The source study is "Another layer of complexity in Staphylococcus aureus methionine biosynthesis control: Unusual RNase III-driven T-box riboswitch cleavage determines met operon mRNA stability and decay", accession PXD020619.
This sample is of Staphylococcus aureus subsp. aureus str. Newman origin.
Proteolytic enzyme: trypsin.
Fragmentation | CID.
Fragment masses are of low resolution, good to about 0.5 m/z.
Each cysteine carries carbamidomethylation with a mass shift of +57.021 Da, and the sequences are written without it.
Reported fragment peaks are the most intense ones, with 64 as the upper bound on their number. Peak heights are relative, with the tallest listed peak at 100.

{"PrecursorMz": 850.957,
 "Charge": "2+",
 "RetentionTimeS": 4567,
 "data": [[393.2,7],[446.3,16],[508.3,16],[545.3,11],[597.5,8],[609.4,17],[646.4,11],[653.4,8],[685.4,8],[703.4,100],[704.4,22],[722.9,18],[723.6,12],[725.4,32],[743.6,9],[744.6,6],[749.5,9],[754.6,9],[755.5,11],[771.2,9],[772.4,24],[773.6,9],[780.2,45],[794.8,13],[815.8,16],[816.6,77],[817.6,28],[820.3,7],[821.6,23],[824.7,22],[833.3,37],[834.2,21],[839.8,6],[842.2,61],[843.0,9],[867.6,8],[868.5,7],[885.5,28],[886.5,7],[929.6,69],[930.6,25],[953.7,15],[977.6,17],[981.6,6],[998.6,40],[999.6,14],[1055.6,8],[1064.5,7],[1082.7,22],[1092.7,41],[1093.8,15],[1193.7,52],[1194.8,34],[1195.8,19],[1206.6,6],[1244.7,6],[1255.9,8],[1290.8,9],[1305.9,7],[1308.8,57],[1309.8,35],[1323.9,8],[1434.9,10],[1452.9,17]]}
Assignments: {"y(4)": 446.3, "y(5) +V": 545.3, "y(6) +T": 646.4, "y(7) +G": 703.4, "y(8) +L": 816.6, "y(9) +I": 929.6, "y(10) +Y": 1092.7, "y(11) +T": 1193.7, "y(11)²⁺": 597.5, "y(12) +D": 1308.8, "y(13)²⁺ +K[Label:13C(6)15N(2)]": 722.9, "y(14)²⁺ +N": 780.2, "y(15)²⁺ +A": 815.8, "b(4)": 393.2, "b(5) +D": 508.3, "b(6) +T": 609.4, "b(7) +Y": 772.4, "b(8) +I": 885.5, "b(9) +L": 998.6, "b(10) +G": 1055.6, "b(12) +TV": 1255.9, "y(12)-H2O": 1290.8, "y(14)-H2O²⁺": 771.2, "b(7)-H2O": 754.6, "b(7)-NH3": 755.5, "b(8)-H2O": 867.6, "b(9)-NH3": 981.6, "y(7)-H2O or b(14)²⁺": 685.4, "precursor-H2O²⁺": 842.2, "y(7) isotope": 704.4, "b(7) isotope": 773.6, "y(8) isotope": 817.6, "b(8) isotope": 886.5, "y(9) isotope": 930.6, "b(9) isotope": 999.6, "y(10) isotope": 1093.8, "y(11) isotope": 1194.8, "y(12) isotope": 1309.8}
ID: AANK[Label:13C(6)15N(2)]DTYILGTVGGFR[Label:13C(6)15N(4)] 0.99
Modifications: a heavy SILAC label on K4 and a heavy SILAC label on R16; Molecular formula: C63[13C]12H119N15[15N]6O23; Bond coverage: 12 of 15; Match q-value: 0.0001; Protein's organism: Staphylococcus aureus; Measured neutral mass: 1699.899 Da; Order not shown by the fragments: G13-R16